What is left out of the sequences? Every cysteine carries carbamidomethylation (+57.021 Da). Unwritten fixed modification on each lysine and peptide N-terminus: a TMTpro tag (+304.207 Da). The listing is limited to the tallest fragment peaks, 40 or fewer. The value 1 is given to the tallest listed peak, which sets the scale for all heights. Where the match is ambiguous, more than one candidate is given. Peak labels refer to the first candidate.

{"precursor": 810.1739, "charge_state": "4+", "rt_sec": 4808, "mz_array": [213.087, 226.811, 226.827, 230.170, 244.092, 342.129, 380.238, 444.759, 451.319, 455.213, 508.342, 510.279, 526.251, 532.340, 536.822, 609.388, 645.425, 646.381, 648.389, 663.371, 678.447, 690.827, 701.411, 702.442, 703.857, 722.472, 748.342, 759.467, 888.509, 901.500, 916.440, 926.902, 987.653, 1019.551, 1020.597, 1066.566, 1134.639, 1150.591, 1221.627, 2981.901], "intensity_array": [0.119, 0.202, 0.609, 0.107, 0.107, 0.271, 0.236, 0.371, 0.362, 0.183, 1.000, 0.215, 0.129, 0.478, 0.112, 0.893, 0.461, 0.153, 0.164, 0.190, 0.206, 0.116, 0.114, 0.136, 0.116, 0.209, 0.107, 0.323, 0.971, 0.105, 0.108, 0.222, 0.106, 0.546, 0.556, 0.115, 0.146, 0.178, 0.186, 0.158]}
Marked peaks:
451.319	y1
508.342	y2
609.388	y3
722.472	y4
1020.597	y7
1134.639	y8
532.340	b3
645.425	b4
702.442	b5
759.467	b6
888.509	b7
1019.551	b8
1150.591	b9
1221.627	b10
213.087	internal-PD
244.092	internal-GGE
342.129	internal-PDE
455.213	internal-PDEL
526.251	internal-PDELA
Match: AGVLGGEMMAQGTPDELAANPNSLTGK, 0.99
Calculated monoisotopic mass: 3236.6666 Da
Error: -0.0 ppm
Intensity explained: 65%
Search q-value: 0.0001
From protein: UvrABC system protein A (B9G79_07030, A0A1Z3N784)
Protein's organism: Bdellovibrio bacteriovorus
Observed mass: 3236.666 Da
Stretches of unproven order: A1-V3, Q11-A19, P21-S23

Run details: The sample analysed here came from Bdellovibrio bacteriovorus HD100. The sample: strain: HD100 and K-12 MG1655; material: cell pellet; genotype: wild type; medium: Ca/HEPES buffer. Peptides were generated by digestion with trypsin. Data were collected on Orbitrap Fusion Lumos.